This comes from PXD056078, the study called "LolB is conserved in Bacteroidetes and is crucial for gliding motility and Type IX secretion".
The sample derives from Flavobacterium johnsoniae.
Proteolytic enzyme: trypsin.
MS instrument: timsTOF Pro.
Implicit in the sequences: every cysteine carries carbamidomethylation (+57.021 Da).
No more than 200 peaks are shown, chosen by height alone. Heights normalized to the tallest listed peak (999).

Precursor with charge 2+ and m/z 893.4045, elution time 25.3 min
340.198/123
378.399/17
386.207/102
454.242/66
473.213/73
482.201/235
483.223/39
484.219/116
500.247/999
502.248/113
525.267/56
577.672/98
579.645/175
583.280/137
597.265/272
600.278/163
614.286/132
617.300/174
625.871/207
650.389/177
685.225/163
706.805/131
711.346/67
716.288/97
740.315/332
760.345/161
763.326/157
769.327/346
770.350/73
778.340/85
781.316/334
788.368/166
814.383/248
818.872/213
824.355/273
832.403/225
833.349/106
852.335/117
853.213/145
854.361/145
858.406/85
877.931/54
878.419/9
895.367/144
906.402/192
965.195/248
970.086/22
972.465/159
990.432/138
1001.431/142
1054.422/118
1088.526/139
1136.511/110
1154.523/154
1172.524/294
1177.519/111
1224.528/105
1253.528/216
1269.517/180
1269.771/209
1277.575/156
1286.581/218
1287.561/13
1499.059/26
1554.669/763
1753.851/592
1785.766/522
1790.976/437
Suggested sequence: unidentified
Observed mass: 1784.794 Da